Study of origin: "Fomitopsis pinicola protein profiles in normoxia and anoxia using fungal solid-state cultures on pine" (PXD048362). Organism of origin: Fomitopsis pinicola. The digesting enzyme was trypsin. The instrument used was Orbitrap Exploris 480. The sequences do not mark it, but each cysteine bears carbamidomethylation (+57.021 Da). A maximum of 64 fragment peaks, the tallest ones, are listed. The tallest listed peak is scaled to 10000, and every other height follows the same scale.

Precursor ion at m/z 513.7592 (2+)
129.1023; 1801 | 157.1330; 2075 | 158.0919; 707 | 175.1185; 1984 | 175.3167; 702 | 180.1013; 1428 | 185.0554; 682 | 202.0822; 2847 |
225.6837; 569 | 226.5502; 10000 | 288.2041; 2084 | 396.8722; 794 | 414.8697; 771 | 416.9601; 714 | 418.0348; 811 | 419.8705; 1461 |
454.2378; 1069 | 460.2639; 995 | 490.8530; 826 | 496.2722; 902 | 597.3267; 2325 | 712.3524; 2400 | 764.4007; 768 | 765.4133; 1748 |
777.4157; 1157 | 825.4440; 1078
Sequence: SNIDHWVR
Confidence: 0.99
Mods: none; Formula: C45H67N15O13; Share of listed intensity explained: 30%; Cleavages seen: 5 of 7; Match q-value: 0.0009; Protein: Uncharacterized protein (FOMPIDRAFT_1050779, S8E7H3); Order not fixed by the main ion series: S1-N2, W6-V7
Explained peaks: y1-NH3 (158.0919), y1 (175.1185), b2-NH3 (185.0554), b2 (202.0822), y3 (460.2639), y4 (597.3267), y5 (712.3524), y6 (825.4440)